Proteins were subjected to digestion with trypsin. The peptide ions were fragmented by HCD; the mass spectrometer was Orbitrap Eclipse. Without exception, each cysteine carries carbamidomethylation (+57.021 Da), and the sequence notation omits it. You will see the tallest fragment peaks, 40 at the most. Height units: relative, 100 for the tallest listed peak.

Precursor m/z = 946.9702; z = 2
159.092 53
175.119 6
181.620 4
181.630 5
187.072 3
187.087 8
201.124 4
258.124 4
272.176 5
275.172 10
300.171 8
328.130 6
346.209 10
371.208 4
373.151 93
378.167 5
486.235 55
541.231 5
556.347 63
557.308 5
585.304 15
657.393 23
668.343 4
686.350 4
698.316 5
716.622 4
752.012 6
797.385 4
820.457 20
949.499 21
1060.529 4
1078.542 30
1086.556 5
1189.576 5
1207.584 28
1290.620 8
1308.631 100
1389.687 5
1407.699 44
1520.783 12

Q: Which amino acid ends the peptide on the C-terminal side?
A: K = lysine.

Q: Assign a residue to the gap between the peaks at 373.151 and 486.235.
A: The interval measures 113.084 and matches leucine or isoleucine (L/I), residue mass 113.084.

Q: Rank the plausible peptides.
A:
- DAWLVTEEEYTPLAGAK [0.99]

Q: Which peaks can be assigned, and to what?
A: 1308.631 = y12, 373.151 = b3, 556.347 = y6, 486.235 = b4, 159.092 = imm. W, 1407.699 = y13, 1078.542 = y10, 1207.584 = y11, 657.393 = y7, 949.499 = y9, 820.457 = y8, 585.304 = b5, 1520.783 = y14, 275.172 = y3, 346.209 = y4, 1290.620 = y12-H2O, 300.171 = internal-WL, 1389.687 = y13-H2O, 557.308 = a5, 272.176 = internal-WL-CO, 1189.576 = y11-H2O, 686.350 = b6, 371.208 = internal-AWL, 797.385 = b7-H2O, 258.124 = internal-AW, 1060.529 = y10-H2O, 668.343 = b6-H2O, 201.124 = y2-NH3, 187.072 = b2

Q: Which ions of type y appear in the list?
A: y3, y4, y6, y7, y8, y9, y10, y11, y12, y13 and y14.

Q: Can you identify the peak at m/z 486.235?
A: The peak at m/z 486.235 is the ion b4, which here means the first 4 residues (DAWL), charge 1+.